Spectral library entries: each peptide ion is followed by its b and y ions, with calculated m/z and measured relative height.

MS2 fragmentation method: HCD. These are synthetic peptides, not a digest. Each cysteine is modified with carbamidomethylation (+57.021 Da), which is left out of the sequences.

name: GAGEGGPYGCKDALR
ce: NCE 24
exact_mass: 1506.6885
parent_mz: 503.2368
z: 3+
masses: [129.066, 175.119, 186.087, 288.203, 301.685, 315.130, 359.240, 372.151, 381.700, 410.211, 474.267, 491.742, 540.269, 568.779, 597.290, 602.362, 661.812, 690.322, 762.393, 819.414, 982.477]
heights: [124, 10, 56, 1, 2, 49, 27, 5, 3, 32, 15, 10, 92, 130, 994, 4, 146, 1000, 10, 21, 4]
assignment: ["b(2)", "y(1)", "b(3)", "y(2)", "y(5)²⁺", "b(4)", "y(3)", "b(5)", "y(6)²⁺", "y(7)²⁺", "y(4)", "y(8)²⁺", "y(9)²⁺", "y(10)²⁺", "y(11)²⁺", "y(5)", "y(12)²⁺", "y(13)²⁺", "y(6)", "y(7)", "y(8)"]

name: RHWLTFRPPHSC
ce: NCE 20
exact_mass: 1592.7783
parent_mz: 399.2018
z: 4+
masses: [147.587, 179.048, 240.627, 266.081, 294.167, 297.169, 333.187, 347.693, 365.538, 372.187, 397.889, 443.576, 450.711, 472.586, 480.247, 499.278, 501.235, 547.804, 557.777, 593.331, 596.330, 597.245, 650.816, 664.860, 708.376, 900.414, 1001.462]
heights: [193, 370, 332, 392, 585, 158, 179, 54, 184, 28, 36, 458, 81, 371, 301, 132, 1000, 82, 425, 29, 74, 90, 133, 52, 25, 26, 25]
assignment: ["b(2)²⁺", "y(1)", "b(3)²⁺", "y(2)", "b(2)", "b(4)²⁺", "b(7)³⁺", "b(5)²⁺", "b(8)³⁺", "y(9)³⁺", "b(9)³⁺", "b(10)³⁺", "y(7)²⁺", "b(11)³⁺", "b(3)", "b(7)²⁺", "y(8)²⁺", "b(8)²⁺", "y(9)²⁺", "b(4)", "b(9)²⁺", "y(5)", "y(10)²⁺", "b(10)²⁺", "b(11)²⁺", "y(7)", "y(8)"]

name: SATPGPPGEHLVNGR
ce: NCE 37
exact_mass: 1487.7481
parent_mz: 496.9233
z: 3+
masses: [159.076, 175.119, 260.124, 346.183, 348.201, 357.177, 441.233, 445.252, 489.759, 538.286, 558.336, 566.797, 615.323, 695.395, 881.459, 978.512, 1075.564]
heights: [477, 253, 129, 164, 52, 69, 67, 418, 837, 1000, 340, 437, 132, 301, 280, 943, 59]
assignment: ["b(2)", "y(1)", "b(3)", "y(3)", "y(6)²⁺", "b(4)", "y(8)²⁺", "y(4)", "y(9)²⁺", "y(10)²⁺", "y(5)", "y(11)²⁺", "y(12)²⁺", "y(6)", "y(8)", "y(9)", "y(10)"]

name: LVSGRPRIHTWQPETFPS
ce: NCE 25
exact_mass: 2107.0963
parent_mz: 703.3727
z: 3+
masses: [203.103, 350.171, 451.219, 652.373, 671.825, 677.314, 716.402, 764.928, 829.450, 879.974, 948.479, 953.508]
heights: [705, 61, 11, 12, 27, 9, 185, 9, 114, 246, 19, 1000]
assignment: ["y(2)", "y(3)", "y(4)", "b(11)²⁺", "y(11)²⁺", "y(6)", "b(12)²⁺", "b(13)²⁺", "b(14)²⁺", "b(15)²⁺", "y(16)²⁺", "b(16)²⁺"]

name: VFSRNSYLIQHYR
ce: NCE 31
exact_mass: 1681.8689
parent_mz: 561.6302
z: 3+
masses: [175.119, 238.124, 247.144, 302.154, 338.182, 346.180, 358.696, 415.238, 427.711, 475.241, 484.253, 490.277, 540.285, 540.795, 603.300, 604.825, 673.354, 675.357, 691.352, 716.384, 718.873, 792.408, 829.468, 854.416, 967.500, 992.531, 1080.584, 1208.642]
heights: [267, 105, 67, 44, 191, 48, 183, 78, 65, 584, 40, 21, 148, 39, 1000, 18, 60, 18, 181, 651, 509, 603, 216, 477, 558, 14, 123, 57]
assignment: ["y(1)", "y(3)²⁺", "b(2)", "y(4)²⁺", "y(2)", "b(6)²⁺", "y(5)²⁺", "y(6)²⁺", "b(7)²⁺", "y(3)", "b(8)²⁺", "b(4)", "y(8)²⁺", "b(9)²⁺", "y(4)", "b(10)²⁺", "b(11)²⁺", "y(10)²⁺", "b(6)", "y(5)", "y(11)²⁺", "y(12)²⁺", "y(6)", "b(7)", "b(8)", "y(7)", "b(9)", "b(10)"]

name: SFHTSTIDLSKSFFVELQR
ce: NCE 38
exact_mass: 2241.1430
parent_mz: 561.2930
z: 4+
masses: [175.119, 208.634, 235.108, 303.178, 372.167, 416.262, 445.206, 473.214, 513.274, 545.304, 560.246, 577.322, 620.838, 644.373, 652.828, 661.294, 677.380, 726.362, 734.893, 774.378, 791.435, 791.441, 889.405, 938.509, 1002.489, 1025.542, 1089.521, 1153.636, 1240.668]
heights: [316, 12, 90, 241, 305, 608, 27, 191, 31, 1000, 67, 46, 32, 308, 25, 130, 12, 40, 61, 36, 164, 164, 169, 170, 98, 342, 62, 37, 35]
assignment: ["y(1)", "y(3)²⁺", "b(2)", "y(2)", "b(3)", "y(3)", "b(8)²⁺", "b(4)", "y(8)²⁺", "y(4)", "b(5)", "y(9)²⁺", "y(10)²⁺", "y(5)", "b(12)²⁺", "b(6)", "y(11)²⁺", "b(13)²⁺", "y(12)²⁺", "b(7)", "y(13)²⁺", "y(6)", "b(8)", "y(7)", "b(9)", "y(8)", "b(10)", "y(9)", "y(10)"]

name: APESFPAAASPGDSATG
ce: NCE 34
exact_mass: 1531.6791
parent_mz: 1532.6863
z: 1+
masses: [169.097, 385.172, 532.240, 604.257, 691.289, 700.330, 771.367, 842.404, 1001.453]
heights: [244, 272, 176, 1000, 208, 138, 112, 96, 224]
assignment: ["b(2)", "b(4)", "b(5)", "y(7)", "y(8)", "b(7)", "b(8)", "b(9)", "y(12)"]

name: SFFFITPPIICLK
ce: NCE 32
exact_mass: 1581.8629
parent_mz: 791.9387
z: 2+
masses: [147.113, 235.108, 260.197, 382.176, 420.228, 420.754, 529.245, 533.312, 743.448, 840.501, 941.549, 1054.633, 1201.701]
heights: [67, 470, 46, 532, 165, 65, 79, 132, 135, 1000, 476, 181, 111]
assignment: ["y(1)", "b(2)", "y(2)", "b(3)", "y(3)", "y(7)²⁺", "b(4)", "y(4)", "y(6)", "y(7)", "y(8)", "y(9)", "y(10)"]

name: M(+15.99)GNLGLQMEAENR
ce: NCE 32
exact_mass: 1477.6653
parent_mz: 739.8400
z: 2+
masses: [175.119, 205.064, 319.107, 489.242, 618.284, 749.325, 877.383, 990.467, 1047.489, 1160.573]
heights: [262, 479, 416, 230, 214, 311, 310, 260, 1000, 363]
assignment: ["y(1)", "b(2)", "b(3)", "y(4)", "y(5)", "y(6)", "y(7)", "y(8)", "y(9)", "y(10)"]

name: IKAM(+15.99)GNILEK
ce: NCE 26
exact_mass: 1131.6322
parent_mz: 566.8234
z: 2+
masses: [147.113, 242.186, 276.155, 313.223, 316.165, 372.707, 389.239, 429.249, 446.234, 460.259, 493.771, 510.281, 631.323, 673.388, 744.407, 820.423, 857.491, 891.460, 986.534, 1019.555]
heights: [132, 292, 119, 52, 7, 7, 72, 9, 21, 23, 18, 737, 27, 115, 99, 145, 101, 1000, 121, 23]
assignment: ["y(1)", "b(2)", "y(2)", "b(3)", "b(6)²⁺", "b(7)²⁺", "y(3)", "b(8)²⁺", "y(8)²⁺", "b(4)", "b(9)²⁺", "y(9)²⁺", "b(6)", "y(6)", "b(7)", "y(7)", "b(8)", "y(8)", "b(9)", "y(9)"]

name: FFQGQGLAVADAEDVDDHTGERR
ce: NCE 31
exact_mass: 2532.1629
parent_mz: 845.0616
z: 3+
masses: [175.119, 295.144, 331.220, 378.199, 423.203, 435.712, 480.224, 542.760, 600.274, 608.283, 700.313, 755.391, 757.827, 793.346, 842.880, 870.418, 878.398, 934.940, 963.451, 985.445, 1027.480, 1055.991, 1084.513, 1120.020, 1193.555]
heights: [189, 291, 128, 227, 200, 153, 71, 200, 52, 38, 497, 486, 125, 454, 417, 253, 769, 224, 992, 44, 158, 1000, 57, 212, 34]
assignment: ["y(1)", "b(2)", "y(2)", "y(6)²⁺", "b(3)", "y(7)²⁺", "b(4)", "y(9)²⁺", "y(10)²⁺", "b(5)", "y(12)²⁺", "y(6)", "y(13)²⁺", "y(14)²⁺", "y(15)²⁺", "y(7)", "y(16)²⁺", "y(17)²⁺", "y(18)²⁺", "y(8)", "y(19)²⁺", "y(20)²⁺", "y(9)", "y(21)²⁺", "y(22)²⁺"]

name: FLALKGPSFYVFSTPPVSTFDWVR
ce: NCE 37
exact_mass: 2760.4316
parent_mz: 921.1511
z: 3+
masses: [175.119, 261.160, 274.187, 332.197, 460.267, 553.785, 575.294, 602.311, 630.397, 722.362, 823.410, 910.442, 961.551, 1009.510, 1106.563, 1124.614, 1203.616, 1223.682, 1304.663, 1391.695, 1538.764]
heights: [211, 365, 44, 355, 574, 134, 62, 555, 61, 38, 104, 379, 190, 156, 454, 166, 1000, 72, 107, 117, 67]
assignment: ["y(1)", "b(2)", "y(2)", "b(3)", "y(3)", "y(9)²⁺", "y(4)", "y(10)²⁺", "b(6)", "y(5)", "y(6)", "y(7)", "b(9)", "y(8)", "y(9)", "b(10)", "y(10)", "b(11)", "y(11)", "y(12)", "y(13)"]

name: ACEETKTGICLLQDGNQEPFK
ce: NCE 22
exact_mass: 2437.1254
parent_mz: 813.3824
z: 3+
masses: [147.113, 232.075, 294.181, 361.118, 391.234, 490.160, 495.732, 520.277, 531.746, 575.747, 588.288, 591.208, 632.289, 644.830, 648.335, 688.831, 719.303, 724.846, 752.860, 762.378, 781.388, 809.898, 810.374, 819.400, 860.422, 877.372, 895.906, 924.470, 934.427, 959.935, 974.993, 990.456, 1024.457, 1039.515, 1062.485, 1104.036, 1150.487, 1175.569, 1263.571, 1288.653, 1376.655, 1448.684]
heights: [98, 293, 31, 94, 737, 115, 40, 213, 318, 549, 239, 134, 880, 51, 81, 409, 74, 162, 228, 126, 53, 24, 260, 585, 45, 67, 41, 38, 991, 107, 95, 249, 210, 108, 1000, 255, 170, 271, 232, 93, 163, 29]
assignment: ["y(1)", "b(2)", "y(2)", "b(3)", "y(3)", "b(4)", "b(9)²⁺", "y(4)", "y(9)²⁺", "b(10)²⁺", "y(10)²⁺", "b(5)", "b(11)²⁺", "y(11)²⁺", "y(5)", "b(12)²⁺", "b(6)", "y(12)²⁺", "b(13)²⁺", "y(6)", "y(13)²⁺", "y(14)²⁺", "b(14)²⁺", "y(7)", "y(15)²⁺", "b(8)", "b(16)²⁺", "y(16)²⁺", "y(8)", "b(17)²⁺", "y(17)²⁺", "b(9)", "b(18)²⁺", "y(18)²⁺", "y(9)", "y(19)²⁺", "b(10)", "y(10)", "b(11)", "y(11)", "b(12)", "y(12)"]

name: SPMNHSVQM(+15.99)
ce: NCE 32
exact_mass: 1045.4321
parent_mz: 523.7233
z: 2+
masses: [166.053, 185.092, 284.121, 294.112, 316.133, 327.637, 377.171, 393.180, 430.175, 441.200, 480.207, 480.212, 567.234, 617.271, 654.266, 731.314, 753.335, 862.355, 881.393, 959.407]
heights: [1000, 196, 48, 213, 20, 56, 37, 21, 61, 63, 233, 233, 253, 42, 263, 86, 315, 124, 219, 21]
assignment: ["y(1)", "b(2)", "b(5)²⁺", "y(2)", "b(3)", "b(6)²⁺", "b(7)²⁺", "y(3)", "b(4)", "b(8)²⁺", "y(8)²⁺", "y(4)", "b(5)", "y(5)", "b(6)", "y(6)", "b(7)", "y(7)", "b(8)", "y(8)"]